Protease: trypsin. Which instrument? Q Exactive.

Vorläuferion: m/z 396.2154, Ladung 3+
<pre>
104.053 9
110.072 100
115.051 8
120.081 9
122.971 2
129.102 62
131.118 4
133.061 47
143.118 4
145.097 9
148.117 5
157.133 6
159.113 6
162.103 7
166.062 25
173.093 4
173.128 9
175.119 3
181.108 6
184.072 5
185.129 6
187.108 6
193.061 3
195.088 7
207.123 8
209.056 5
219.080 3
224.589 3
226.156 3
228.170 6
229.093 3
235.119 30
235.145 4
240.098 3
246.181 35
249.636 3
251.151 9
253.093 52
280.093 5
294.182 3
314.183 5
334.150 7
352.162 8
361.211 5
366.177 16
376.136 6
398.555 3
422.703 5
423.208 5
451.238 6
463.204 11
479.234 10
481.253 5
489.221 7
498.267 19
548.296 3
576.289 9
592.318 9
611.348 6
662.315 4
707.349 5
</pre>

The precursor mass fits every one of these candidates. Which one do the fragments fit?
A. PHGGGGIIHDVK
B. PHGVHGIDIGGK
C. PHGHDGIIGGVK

A - PHGGGGIIHDVK. The b and y ions that match come to 9 for A, 1 for B and 2 for C.

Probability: 0.99
Explained peaks: 110.072: Imm-H; 129.102: y(1)-18; 181.108: y(3)^2; 207.123: a(2); 228.170: y(2)-18; 229.093: internal-GGGG; 235.119: b(2); 246.181: y(2); 249.636: y(4)^2; 352.162: internal-HDV; 361.211: y(3); 366.177: internal-IHD; 463.204: b(6); 498.267: y(4); 548.296: a(7); 576.289: b(7); 611.348: y(5)